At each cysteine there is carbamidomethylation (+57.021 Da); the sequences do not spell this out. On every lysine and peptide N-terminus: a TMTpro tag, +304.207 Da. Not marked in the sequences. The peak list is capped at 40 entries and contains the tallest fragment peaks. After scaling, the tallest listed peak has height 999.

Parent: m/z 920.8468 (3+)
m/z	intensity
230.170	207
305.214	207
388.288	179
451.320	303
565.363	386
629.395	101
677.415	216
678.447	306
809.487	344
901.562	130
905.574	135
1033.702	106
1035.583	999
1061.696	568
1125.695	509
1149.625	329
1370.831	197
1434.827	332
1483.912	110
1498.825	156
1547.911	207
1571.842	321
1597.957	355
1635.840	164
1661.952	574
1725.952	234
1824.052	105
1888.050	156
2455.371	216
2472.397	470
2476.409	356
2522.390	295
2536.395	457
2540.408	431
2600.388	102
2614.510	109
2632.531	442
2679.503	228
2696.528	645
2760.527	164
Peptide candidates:
#1 M[Oxidation]QLKPM[Oxidation]EINPEMLNK - almost certain
Mods: oxidation on M1 and oxidation on M6 | Mass error: -0.7 ppm | Share of listed intensity explained: 54% | From protein: Ubiquitin carboxyl-terminal hydrolase isozyme L1 (Uchl1, Q00981) | Position in protein: 1-15 | Protein's organism: Rattus norvegicus | Measured neutral mass: 2759.519 Da | Order not fixed by the main ion series: M1-K4, P5-E7, P10-E11
Fragment ions:
451.320	y1
565.363	y2
678.447	y3
809.487	y4
1035.583	y6
1149.625	y7
1635.840	y11
1125.695	b4
1498.825	b7
1725.952	b9
1571.842	y11-CH4SO
629.395	b3-CH4SO
1061.696	b4-CH4SO
1434.827	b7-CH4SO
1547.911	b8-CH4SO
1661.952	b9-CH4SO
1888.050	b11-CH4SO
2760.527	parent
305.214	intact tag

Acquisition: organism=Rattus norvegicus. Experimental condition: material: hippocampus; time: aged (70 weeks old at start); tmt mix: ethanol gavage and water gavage rats; fraction: 10. Peptides were generated by digestion with trypsin. MS used: Q Exactive HF.